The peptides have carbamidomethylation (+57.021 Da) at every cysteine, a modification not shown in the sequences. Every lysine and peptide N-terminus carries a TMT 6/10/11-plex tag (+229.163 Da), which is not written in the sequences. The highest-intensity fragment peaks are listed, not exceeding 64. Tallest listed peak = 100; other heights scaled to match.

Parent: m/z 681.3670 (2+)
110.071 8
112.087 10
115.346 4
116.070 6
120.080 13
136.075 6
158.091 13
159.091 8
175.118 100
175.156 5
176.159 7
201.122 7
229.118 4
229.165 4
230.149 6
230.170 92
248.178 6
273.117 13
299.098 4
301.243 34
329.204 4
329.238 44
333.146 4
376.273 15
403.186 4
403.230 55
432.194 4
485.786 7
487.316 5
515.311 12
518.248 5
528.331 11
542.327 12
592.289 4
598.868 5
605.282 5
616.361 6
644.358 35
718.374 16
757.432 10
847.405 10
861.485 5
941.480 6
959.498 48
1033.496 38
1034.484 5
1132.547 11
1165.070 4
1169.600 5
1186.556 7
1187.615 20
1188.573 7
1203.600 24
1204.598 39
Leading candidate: VWELSDIDR 99%
Elemental formula: C58[13C]4H97N14[15N]O19 | Calculated mass: 1360.7190 Da | Error: +0.4 ppm | Matched intensity: 71% | Bond coverage: 7 of 8 | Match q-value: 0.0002
What each peak is:
y1 175.118
intact tag 230.170
y3 403.230
b6 959.498
b1 329.238
y8 1033.496
b3 644.358
a1 301.243
b8 1187.615
y6 718.374
y2-NH3 273.117
y1-NH3 158.091
b2 515.311
b4 757.432
y7 847.405
imm. R-NH3 112.087
imm. W 159.091
int. LS 201.122
a3 616.361
b6-H2O 941.480
y4 518.248
a2 487.316
b8-H2O 1169.600
y5 605.282
int. DI 229.118

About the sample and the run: Derived from Gallus gallus. Sample conditions: strain: specific-pathogen-free chicken; material: bursa of Fabricius; fraction: 5. Protease: trypsin. MS instrument: Q Exactive Plus | fragmentation: HCD.